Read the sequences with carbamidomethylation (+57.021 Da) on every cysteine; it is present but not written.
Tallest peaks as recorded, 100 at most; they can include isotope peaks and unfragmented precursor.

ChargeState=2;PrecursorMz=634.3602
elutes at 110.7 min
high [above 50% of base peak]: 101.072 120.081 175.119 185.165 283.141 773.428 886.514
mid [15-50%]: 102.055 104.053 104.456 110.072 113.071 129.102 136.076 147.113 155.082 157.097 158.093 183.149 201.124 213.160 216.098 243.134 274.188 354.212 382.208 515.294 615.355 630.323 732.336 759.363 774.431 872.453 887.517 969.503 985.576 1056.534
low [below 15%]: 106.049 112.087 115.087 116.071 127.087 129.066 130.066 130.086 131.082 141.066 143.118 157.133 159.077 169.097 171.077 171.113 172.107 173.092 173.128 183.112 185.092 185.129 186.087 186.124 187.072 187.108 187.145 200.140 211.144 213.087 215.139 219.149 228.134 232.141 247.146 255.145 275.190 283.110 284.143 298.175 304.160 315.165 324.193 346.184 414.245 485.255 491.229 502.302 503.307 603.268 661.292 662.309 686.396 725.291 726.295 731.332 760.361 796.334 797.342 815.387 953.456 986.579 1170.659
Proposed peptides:
* PGQVLSAGVINGR - 99%
Backbone bonds with an ion: 10 of 12
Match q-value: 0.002
Observed mass: 1266.706 Da
Order not fixed by the main ion series: G8-I10
Annotated peaks: 101.072 Imm-Q, 112.087 Imm-R-NH3, 127.087 a2, 155.082 b2, 158.093 y1-NH3, 175.119 y1, 216.098 internal SAG, 228.134 internal AGV, 232.141 y2, 255.145 a3, 283.141 b3, 284.143 b3 isotope, 315.165 internal SAGV, 346.184 y3, 354.212 a4, 382.208 b4, 615.355 y6, 686.396 y7, 773.428 y8, 774.431 y8 isotope, 886.514 y9, 887.517 y9 isotope, 985.576 y10, 986.579 y10 isotope, 1170.659 y12

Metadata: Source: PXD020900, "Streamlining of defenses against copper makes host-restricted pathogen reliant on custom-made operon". The sample was sourced from Bordetella bronchiseptica. The study examines how Bordetella species cope with copper excess. Bacteria grown in Stainer-Scholte medium with or without 2 mM CuSO4 were analysed by shotgun proteomics of soluble and insoluble fractions to find copper-induced proteins. Experimental condition: material: cells; medium: Stainer-Scholte medium. Digested with trypsin. The data come from Q Exactive.